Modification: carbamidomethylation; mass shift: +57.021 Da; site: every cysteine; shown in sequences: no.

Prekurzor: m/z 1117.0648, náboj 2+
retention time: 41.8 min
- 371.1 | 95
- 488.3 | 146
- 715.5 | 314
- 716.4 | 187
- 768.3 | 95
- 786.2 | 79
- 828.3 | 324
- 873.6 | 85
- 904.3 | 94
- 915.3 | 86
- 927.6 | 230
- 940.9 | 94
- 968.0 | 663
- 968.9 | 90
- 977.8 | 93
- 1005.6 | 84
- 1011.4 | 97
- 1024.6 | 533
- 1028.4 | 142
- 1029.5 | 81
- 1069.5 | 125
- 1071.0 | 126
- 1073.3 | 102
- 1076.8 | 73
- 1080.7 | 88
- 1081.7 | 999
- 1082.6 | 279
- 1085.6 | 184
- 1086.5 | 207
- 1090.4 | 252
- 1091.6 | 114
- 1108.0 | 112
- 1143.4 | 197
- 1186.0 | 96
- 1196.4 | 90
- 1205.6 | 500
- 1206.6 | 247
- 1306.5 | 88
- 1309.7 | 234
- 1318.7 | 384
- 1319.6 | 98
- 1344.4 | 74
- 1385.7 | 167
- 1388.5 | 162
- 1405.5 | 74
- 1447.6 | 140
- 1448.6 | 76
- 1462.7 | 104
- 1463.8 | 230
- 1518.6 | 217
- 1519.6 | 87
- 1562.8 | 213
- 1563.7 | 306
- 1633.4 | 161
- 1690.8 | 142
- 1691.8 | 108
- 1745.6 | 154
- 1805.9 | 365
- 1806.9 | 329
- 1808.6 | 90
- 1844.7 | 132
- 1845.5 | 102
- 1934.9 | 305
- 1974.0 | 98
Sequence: NAIEN[+0.9840]GADEIDYVINIVELK (prob. 0.95)
PTMs: deamidation on N5; Formula: C98H157N23O36; Monoisotopic mass: 2232.1162 Da; Bond coverage: 15 of 19; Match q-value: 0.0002; Neutral mass: 2232.115 Da
Assigned peaks:
y3-H2O	371.1
y4	488.3
y6	715.5
y6 13C	716.4
b8-H2O	768.3
b8	786.2
y7	828.3
b9	915.3
y8	927.6
y17++	968.0
b10-NH3	1011.4
y18++	1024.6
b10	1028.4
b10 13C	1029.5
y9	1090.4
y9 13C	1091.6
p-H2O++	1108.0
b11	1143.4
y10	1205.6
y10 13C	1206.6
b12	1306.5
y11	1318.7
y11 13C	1319.6
b13-NH3	1388.5
b13	1405.5
b14	1518.6
b14 13C	1519.6
y13	1562.8
y15	1690.8
y15 13C	1691.8
b16	1745.6
y16	1805.9
y16 13C	1806.9
b17	1844.7
b17 13C	1845.5
y17	1934.9
b18	1974.0

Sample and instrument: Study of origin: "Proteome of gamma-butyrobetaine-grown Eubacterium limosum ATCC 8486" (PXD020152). The sample derives from Eubacterium limosum. Recorded for this sample: strain: ATCC 8486; genome: CP019962.1; material: cells; treatment: gamma-butyrobetaine as growth substrate; dose: 50 mM; medium: defined anaerobic low salt medium. The protein sample was treated with trypsin for digestion. MS/MS acquired on Orbitrap Fusion. Fragment masses are of low resolution, good to about 0.5 m/z.